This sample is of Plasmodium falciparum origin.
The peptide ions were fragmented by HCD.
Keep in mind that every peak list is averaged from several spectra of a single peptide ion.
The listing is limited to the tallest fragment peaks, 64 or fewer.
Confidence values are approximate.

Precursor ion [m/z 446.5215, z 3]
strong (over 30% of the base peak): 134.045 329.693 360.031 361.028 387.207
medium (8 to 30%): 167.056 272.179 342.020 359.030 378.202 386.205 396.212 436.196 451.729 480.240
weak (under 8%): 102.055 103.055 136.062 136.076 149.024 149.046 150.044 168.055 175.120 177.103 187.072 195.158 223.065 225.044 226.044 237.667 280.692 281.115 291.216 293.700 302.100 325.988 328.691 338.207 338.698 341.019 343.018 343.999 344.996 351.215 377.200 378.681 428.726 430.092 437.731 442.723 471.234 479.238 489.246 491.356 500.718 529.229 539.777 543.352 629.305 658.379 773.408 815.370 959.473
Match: [+144.1021]-K[+144.1021]GS[+79.9663]DDEGFD
Posterior probability: 0.99
Modified residues: an iTRAQ 4-plex tag on the N-terminus, an iTRAQ 4-plex tag on K1 and phosphorylation on S3
Chemical formula: C47[13C]6H81N12[15N]2O24P
Bonds covered: 6 of 8
Ion assignments: 102.055 -> imm(E), 134.045 -> y1, 187.072 -> internal EG, 237.667 -> b2++, 272.179 -> b3-H3PO4++, 281.115 -> y2, 302.100 -> internal DEG, 329.693 -> b4-H3PO4++, 378.681 -> b4++, 387.207 -> b5-H3PO4++, 436.196 -> b5++, 451.729 -> b6-H3PO4++, 480.240 -> b7-H3PO4++, 500.718 -> b6++, 529.229 -> b7++, 543.352 -> b3-H3PO4, 658.379 -> b4-H3PO4, 773.408 -> b5-H3PO4, 959.473 -> b7-H3PO4